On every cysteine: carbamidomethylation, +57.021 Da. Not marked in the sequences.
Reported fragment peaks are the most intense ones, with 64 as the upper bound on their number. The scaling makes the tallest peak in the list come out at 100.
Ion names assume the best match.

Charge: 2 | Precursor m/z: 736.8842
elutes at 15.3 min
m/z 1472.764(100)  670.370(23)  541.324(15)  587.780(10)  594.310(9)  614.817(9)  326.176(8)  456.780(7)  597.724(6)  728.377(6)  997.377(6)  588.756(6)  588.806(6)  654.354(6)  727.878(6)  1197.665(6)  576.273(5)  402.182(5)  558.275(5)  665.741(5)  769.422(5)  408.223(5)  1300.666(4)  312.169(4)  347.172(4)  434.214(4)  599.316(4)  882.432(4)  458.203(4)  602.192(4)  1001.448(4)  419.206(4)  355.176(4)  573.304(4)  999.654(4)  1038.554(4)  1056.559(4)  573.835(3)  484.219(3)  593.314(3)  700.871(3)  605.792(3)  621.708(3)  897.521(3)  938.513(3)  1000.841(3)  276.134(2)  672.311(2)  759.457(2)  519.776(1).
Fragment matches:
prec: 1472.76
y5: 670.37
y4: 541.32
prec-NH3^2: 728.38
y12-H2O^2: 654.35
prec-H2O^2: 727.88
b6: 576.27
b6-H2O: 558.28
y6: 769.42
b3: 347.17
y11^2: 599.32
b2: 276.13
y9-NH3^2: 519.78
Peptide candidates:
#1 FQAATGQVEKTHR, 0.99
Modifications: none | Molecular formula: C63H101N21O20 | Source protein: Large ribosomal subunit protein uL29 (rpmC, B8H4E2) | Location: 30-42 | Precursor neutral mass: 1471.754 Da | Residues the ladder does not order: F1-Q2, A4-G6, K10-R13

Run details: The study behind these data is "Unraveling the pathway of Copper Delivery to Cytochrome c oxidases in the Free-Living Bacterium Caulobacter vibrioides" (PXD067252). The sample under study is from Caulobacter vibrioides NA1000. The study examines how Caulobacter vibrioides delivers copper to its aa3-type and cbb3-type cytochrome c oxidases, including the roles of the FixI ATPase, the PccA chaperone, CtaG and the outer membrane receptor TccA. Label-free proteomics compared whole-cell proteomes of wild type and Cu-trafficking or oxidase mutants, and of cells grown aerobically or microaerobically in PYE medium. Sample details: strain: NA1000; material: whole cells. Digestion enzyme: trypsin. MS used: timsTOF Pro.